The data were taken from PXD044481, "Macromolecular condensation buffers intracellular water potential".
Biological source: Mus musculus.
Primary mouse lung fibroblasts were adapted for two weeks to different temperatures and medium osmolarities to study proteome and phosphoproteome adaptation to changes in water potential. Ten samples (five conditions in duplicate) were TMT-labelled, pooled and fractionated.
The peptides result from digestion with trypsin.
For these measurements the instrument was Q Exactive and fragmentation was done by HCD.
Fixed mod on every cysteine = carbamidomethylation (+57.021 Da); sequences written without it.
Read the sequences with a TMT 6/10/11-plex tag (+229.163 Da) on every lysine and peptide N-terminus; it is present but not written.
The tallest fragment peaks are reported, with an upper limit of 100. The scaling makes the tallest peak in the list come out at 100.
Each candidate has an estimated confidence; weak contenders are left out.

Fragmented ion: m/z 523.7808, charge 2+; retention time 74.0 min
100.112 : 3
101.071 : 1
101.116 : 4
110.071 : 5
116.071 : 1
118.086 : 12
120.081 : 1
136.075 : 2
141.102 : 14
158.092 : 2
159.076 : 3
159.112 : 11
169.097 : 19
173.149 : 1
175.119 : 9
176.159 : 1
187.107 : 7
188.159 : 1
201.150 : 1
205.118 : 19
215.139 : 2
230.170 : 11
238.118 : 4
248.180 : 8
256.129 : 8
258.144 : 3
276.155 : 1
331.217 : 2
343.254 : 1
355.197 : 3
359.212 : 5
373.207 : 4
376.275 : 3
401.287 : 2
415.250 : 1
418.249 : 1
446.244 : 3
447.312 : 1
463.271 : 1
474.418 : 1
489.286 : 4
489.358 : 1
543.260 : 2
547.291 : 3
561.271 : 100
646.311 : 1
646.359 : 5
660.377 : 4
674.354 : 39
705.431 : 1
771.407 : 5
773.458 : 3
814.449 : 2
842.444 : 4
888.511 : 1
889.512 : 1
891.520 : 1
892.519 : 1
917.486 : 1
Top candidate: ESDIPASV - 0.99
Share of listed intensity explained: 76%; Cleavages seen: 7 of 7; Protein match: Protein farnesyltransferase/geranylgeranyltransferase type-1 subunit alpha (Fnta, Q61239); Protein positions: 370-377; Organism: Mus musculus; Precursor neutral mass: 1045.547 Da; Residues whose order the peaks leave open: none
Annotation: 561.271 b3; 674.354 b4; 205.118 y2; 169.097 int(PA); 141.102 int(PA-CO); 118.086 y1; 230.170 cleaved tag; 256.129 int(PAS); 187.107 y2-H2O; 771.407 b5; 359.212 b1; 646.359 a4; 238.118 int(PAS-H2O); 373.207 y4; 842.444 b6; 355.197 y4-H2O; 446.244 b2; 258.144 y3-H2O; 159.076 int(AS); 331.217 a1; 543.260 b3-H2O; 814.449 a6; 276.155 y3; 418.249 a2